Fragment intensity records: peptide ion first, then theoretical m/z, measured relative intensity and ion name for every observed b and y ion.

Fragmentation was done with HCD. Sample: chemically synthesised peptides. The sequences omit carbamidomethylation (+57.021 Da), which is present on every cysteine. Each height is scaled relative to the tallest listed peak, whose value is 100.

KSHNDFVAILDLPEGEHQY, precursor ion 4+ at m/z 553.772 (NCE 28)
182.08 11 y1
310.14 3 y2
353.19 2 b3
365.17 2 b6^2
414.70 6 b7^2
430.18 100 y7^2
447.20 4 y3
450.22 35 b8^2
484.26 2 b13^3
486.72 4 y8^2
506.76 55 b9^2
563.31 15 b10^2
582.26 2 b5
620.82 95 b11^2
633.26 18 y5
677.36 10 b12^2
729.33 4 b6
762.31 14 y6
828.40 9 b7
859.36 51 y7
899.44 22 b8
1012.52 7 b9
1087.47 2 y9
1240.63 4 b11

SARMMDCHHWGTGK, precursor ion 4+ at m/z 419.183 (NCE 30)
147.11 43 y1
158.09 19 b3^2
159.08 21 b2
204.13 54 y2
223.61 9 b4^2
274.64 3 y5^2
305.18 26 y3
315.18 100 b3
328.15 28 y8^3
343.17 36 y6^2
346.65 6 b6^2
362.20 63 y4
376.15 4 b9^3
411.70 34 y7^2
438.18 9 b10^3
446.22 58 b4
457.18 8 b11^3
491.72 47 y8^2
495.19 6 b8^2
505.88 21 y12^3
509.87 6 b13^3
529.56 67 y13^3
548.28 73 y5
549.23 35 y9^2
563.72 18 b9^2
577.26 15 b5
614.75 16 y10^2
656.76 3 b10^2
680.27 5 y11^2
685.34 43 y6
692.29 80 b6
822.40 7 y7
852.32 15 b7
989.38 27 b8

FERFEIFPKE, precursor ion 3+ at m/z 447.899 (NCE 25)
148.06 15 y1
187.11 4 y3^2
217.11 2 b3^2
260.64 11 y4^2
276.16 17 y2
277.12 6 b2
290.65 2 b4^2
355.17 28 b5^2
373.21 100 y3
411.71 8 b6^2
433.22 9 b3
485.25 2 b7^2
520.28 57 y4
533.29 27 y8^2
580.29 7 b4
597.81 67 y9^2
633.36 14 y5
709.33 70 b5
762.40 3 y6
822.41 61 b6
969.48 10 b7

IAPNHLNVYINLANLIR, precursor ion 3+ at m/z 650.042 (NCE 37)
175.12 32 y1
185.13 26 b2
282.18 2 b3
288.20 10 y2
380.71 2 b7^2
401.29 8 y3
430.24 3 b8^2
511.77 2 b9^2
515.33 38 y4
533.28 13 b5
586.37 90 y5
646.37 10 b6
699.45 37 y6
760.41 19 b7
774.42 2 b14^2
776.95 2 y13^2
813.49 100 y7
859.48 39 b8
882.50 2 y15^2
926.58 43 y8
1022.54 23 b9
1089.64 17 y9
1135.63 4 b10
1188.71 7 y10
1249.67 4 b11
1302.75 14 y11
1415.84 6 y12

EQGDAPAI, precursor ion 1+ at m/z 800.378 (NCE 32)
203.14 6 y2
258.11 8 b2
300.19 100 y3
315.13 1 b3
371.23 17 y4
430.16 5 b4
501.19 10 b5
598.25 3 b6
669.28 3 b7

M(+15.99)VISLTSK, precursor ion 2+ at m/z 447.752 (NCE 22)
147.11 3 y1
234.14 5 y2
247.11 31 b2
324.70 3 y6^2
335.19 8 y3
360.20 17 b3
447.23 2 b4
535.31 47 y5
648.39 100 y6
747.46 10 y7

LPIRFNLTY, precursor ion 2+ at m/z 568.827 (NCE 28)
182.08 74 y1
211.14 11 b2
283.13 74 y2
324.23 2 b3
371.22 37 b6^2
396.21 2 y3
427.77 31 b7^2
478.29 40 b8^2
480.33 7 b4
512.28 43 y8^2
627.40 4 b5
741.44 53 b6
813.43 8 y6
854.52 100 b7
926.51 20 y7
955.57 60 b8
1023.56 30 y8

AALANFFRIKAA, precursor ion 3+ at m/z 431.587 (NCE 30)
143.08 56 b2
161.09 27 y2
256.17 13 b3
289.19 13 y3
402.27 5 y4
426.76 25 y7^2
483.78 62 y8^2
519.30 100 y9^2
558.37 12 y5
566.83 6 b10^2
575.84 40 y10^2
611.36 12 y11^2
705.44 52 y6
852.51 45 y7
966.55 58 y8
1037.59 33 y9

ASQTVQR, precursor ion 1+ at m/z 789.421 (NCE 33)
175.12 100 y1
287.14 14 b3
303.18 17 y2
388.18 56 b4
402.25 10 y3
487.25 21 b5
503.29 12 y4

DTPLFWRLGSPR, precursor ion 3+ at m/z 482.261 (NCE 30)
175.12 5 y1
217.08 10 b2
272.17 1 y2
343.21 2 y6^2
416.23 2 y4
436.25 11 y7^2
509.78 64 y8^2
529.31 3 y5
566.32 45 y9^2
614.85 100 y10^2

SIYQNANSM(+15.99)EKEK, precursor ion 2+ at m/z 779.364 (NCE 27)
147.11 7 y1
201.12 22 b2
276.16 6 y2
364.19 11 b3
404.25 8 y3
492.25 5 b4
533.29 1 y4
533.75 1 y9^2
597.77 17 y10^2
606.29 5 b5
677.33 6 b6
679.31 100 y11^2
680.33 2 y5
735.85 2 y12^2
767.36 10 y6
881.40 21 y7
952.44 18 y8
1066.48 35 y9
1194.54 11 y10
1357.61 12 y11
1411.62 4 b12

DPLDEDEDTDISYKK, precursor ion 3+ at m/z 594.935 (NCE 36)
147.11 39 y1
213.09 63 b2
275.21 44 y2
319.70 10 y5^2
326.17 42 b3
377.21 9 y6^2
427.73 12 y7^2
438.27 29 y3
441.20 27 b4
525.30 100 y4
549.77 6 y9^2
570.24 33 b5
607.28 11 y10^2
638.39 59 y5
685.27 23 b6
729.32 13 y12^2
753.41 46 y6
814.31 27 b7
854.46 40 y7
929.34 7 b8
969.49 30 y8
1030.38 6 b9
1098.53 14 y9
1213.56 19 y10

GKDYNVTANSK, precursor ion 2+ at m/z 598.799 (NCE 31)
147.11 51 y1
186.12 56 b2
234.14 17 y2
301.15 33 b3
348.19 23 y3
419.22 25 y4
464.21 18 b4
520.27 61 y5
570.29 17 y10^2
619.34 25 y6
677.33 11 b6
733.38 43 y7
896.45 37 y8
1011.47 100 y9

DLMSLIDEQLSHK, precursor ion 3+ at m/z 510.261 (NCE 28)
147.11 3 y1
229.12 32 b2
284.17 4 y2
360.16 4 b3
371.20 9 y3
428.71 2 y7^2
484.29 4 y4
485.25 19 y8^2
541.80 20 y9^2
560.27 2 b5
585.31 60 y10^2
612.35 4 y5
650.83 100 y11^2
741.39 8 y6
856.42 37 y7
969.50 20 y8
1082.58 5 y9
1169.62 5 y10